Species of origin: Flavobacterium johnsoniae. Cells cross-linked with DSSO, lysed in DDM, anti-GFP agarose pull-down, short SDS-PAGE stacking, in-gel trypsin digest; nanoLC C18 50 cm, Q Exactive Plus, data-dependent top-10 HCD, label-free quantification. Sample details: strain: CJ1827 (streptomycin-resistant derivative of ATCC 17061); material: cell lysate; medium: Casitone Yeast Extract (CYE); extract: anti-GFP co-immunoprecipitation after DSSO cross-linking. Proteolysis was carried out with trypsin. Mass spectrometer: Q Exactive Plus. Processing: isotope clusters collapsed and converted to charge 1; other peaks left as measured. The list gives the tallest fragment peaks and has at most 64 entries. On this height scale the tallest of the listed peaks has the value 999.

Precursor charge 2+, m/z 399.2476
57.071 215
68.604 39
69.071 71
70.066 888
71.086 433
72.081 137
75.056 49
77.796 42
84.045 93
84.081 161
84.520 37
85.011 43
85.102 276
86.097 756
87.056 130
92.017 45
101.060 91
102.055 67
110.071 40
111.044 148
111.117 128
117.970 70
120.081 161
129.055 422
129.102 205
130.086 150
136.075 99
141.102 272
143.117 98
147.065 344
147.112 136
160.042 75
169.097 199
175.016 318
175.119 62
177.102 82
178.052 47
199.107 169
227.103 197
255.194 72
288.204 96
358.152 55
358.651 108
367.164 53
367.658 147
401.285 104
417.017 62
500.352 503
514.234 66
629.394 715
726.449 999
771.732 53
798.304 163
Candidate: APEVILR (very strong, 99%)
Chemical formula: C36H64N10O10
Theoretical neutral mass: 796.4807 Da
Explained intensity: 52%
Bond coverage: 6 of 6
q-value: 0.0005
Protein match: DNA-directed RNA polymerase subunit beta' (rpoC, A5FIJ4)
Protein positions: 308-314
Organism: Flavobacterium johnsoniae
Precursor neutral mass: 796.481 Da
Order not fixed by the main ion series: none
Annotated peaks: immonium P at 70.066, immonium V at 72.081, immonium E-H2O at 84.045, immonium L/I at 86.097, immonium E at 102.055, a2 at 141.102, b2 at 169.097, y1 at 175.119, PE-CO internal at 199.107, PE internal at 227.103, y2 at 288.204, y3 at 401.285, y4 at 500.352, y5 at 629.394, y6 at 726.449